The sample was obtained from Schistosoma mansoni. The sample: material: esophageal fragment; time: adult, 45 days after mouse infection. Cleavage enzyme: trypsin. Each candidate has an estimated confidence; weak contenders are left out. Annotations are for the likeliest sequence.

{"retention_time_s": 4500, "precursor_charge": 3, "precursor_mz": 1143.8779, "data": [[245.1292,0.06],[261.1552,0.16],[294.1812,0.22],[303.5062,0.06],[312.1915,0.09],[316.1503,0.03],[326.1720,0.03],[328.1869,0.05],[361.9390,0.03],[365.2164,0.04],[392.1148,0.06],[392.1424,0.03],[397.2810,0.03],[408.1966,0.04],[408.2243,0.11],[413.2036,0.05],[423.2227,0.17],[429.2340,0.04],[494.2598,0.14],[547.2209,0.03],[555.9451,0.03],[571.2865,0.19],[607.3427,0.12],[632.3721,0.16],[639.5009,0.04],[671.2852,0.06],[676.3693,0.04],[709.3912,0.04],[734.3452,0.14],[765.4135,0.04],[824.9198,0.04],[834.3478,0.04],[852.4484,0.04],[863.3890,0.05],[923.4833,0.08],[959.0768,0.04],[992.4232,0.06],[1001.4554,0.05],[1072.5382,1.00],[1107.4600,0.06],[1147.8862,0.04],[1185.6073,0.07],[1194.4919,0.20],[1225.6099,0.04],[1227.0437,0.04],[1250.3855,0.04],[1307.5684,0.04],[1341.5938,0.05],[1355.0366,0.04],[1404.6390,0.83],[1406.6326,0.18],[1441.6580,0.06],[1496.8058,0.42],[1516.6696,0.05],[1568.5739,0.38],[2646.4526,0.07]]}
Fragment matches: {"y2": 261.1552, "internal PPV": 294.1812, "internal DVT": 316.1503, "internal PVE": 326.1720, "b3": 328.1869, "y3": 408.2243, "internal DVTP": 413.2036, "internal PPVE": 423.2227, "b4": 429.2340, "internal PPVEA": 494.2598, "y4": 571.2865, "internal PPVEAL": 607.3427, "internal PLSDEE": 671.2852, "y5": 734.3452, "y6": 863.3890, "y7": 992.4232, "y8": 1107.4600, "y9": 1194.4919, "y10": 1307.5684, "y11": 1404.6390}
What it could be:
#1 LDVTPPVEALSASAFGNNNQPLSDEEYYFNK (90%)
Elemental formula: C153H225N37O53
Precursor mass error: +2.0 ppm
Matched intensity: 43%
Bond coverage: 12 of 30
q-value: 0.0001
Measured neutral mass: 3428.612 Da